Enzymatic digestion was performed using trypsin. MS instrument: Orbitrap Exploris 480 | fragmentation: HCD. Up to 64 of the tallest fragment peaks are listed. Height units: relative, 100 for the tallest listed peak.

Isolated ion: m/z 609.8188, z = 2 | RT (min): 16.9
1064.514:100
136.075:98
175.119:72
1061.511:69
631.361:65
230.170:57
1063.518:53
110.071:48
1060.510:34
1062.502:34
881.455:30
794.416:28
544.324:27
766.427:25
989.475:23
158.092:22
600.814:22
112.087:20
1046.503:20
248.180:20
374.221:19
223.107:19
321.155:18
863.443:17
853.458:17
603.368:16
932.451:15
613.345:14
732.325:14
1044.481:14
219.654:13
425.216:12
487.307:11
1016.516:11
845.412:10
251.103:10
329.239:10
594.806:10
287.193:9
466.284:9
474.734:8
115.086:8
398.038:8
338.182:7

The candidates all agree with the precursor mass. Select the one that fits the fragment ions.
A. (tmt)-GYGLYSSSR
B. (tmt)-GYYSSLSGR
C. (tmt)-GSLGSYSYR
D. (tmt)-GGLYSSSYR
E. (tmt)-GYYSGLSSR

Option C, (tmt)-GSLGSYSYR. Ion types: b and y; matched: 3 for A, 3 for B, 13 for C, 7 for D and 3 for E.

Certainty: secure
Peak labels:
112.087: immonium R-NH3
136.075: immonium Y
158.092: y1-NH3
175.119: y1
223.107: int(SY-CO)
230.170: whole tag
251.103: int(SY)
287.193: b1
321.155: y2-NH3
338.182: y2
374.221: b2
425.216: y3
487.307: b3
544.324: b4
600.814: parent-H2O 2+
603.368: a5
613.345: b5-H2O
631.361: b5
732.325: y6
766.427: a6
794.416: b6
845.412: y7
853.458: a7
863.443: b7-H2O
881.455: b7
932.451: y8